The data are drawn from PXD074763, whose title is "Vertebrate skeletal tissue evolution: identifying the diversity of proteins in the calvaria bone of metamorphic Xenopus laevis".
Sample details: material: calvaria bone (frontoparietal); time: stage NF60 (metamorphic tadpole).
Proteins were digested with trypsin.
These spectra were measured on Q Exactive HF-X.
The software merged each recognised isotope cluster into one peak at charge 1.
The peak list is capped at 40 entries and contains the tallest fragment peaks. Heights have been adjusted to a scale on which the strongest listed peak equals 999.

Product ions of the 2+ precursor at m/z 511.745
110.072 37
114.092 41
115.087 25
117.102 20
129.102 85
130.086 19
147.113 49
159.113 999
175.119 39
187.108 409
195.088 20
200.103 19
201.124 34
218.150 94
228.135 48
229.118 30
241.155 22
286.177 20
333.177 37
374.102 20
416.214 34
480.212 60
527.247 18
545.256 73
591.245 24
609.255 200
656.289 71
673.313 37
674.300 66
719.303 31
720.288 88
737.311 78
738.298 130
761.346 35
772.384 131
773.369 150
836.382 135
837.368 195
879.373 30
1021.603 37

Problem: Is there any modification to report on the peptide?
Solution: Yes, this peptide carries oxidation on M6.

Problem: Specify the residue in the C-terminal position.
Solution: It is lysine (K).

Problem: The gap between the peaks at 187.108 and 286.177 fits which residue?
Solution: The spacing comes out at 99.069. That corresponds to valine (V), residue mass 99.068.

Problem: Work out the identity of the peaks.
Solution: y1 (147.113), y2 (218.150), y3 (333.177), y4 (480.212), y5 (609.255), y6 (737.311), y7 (836.382), b2 (187.108), b3 (286.177), y1-H2O (129.102), y1-NH3 (130.086), y2-NH3 (201.124), y4-CH4SO (416.214), y5-CH4SO (545.256), y5-H2O (591.245), y6-CH4SO (673.313), y6-H2O (719.303), y6-NH3 (720.288), y7-CH4SO (772.384), a2 (159.113), int(VQ) (228.135)

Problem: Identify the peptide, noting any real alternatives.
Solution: SVVQEM(ox)DAK, probability 99%

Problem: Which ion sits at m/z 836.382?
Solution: At m/z 836.382: y7, corresponding to the last 7 residues (VQEMDAK), charge 1+.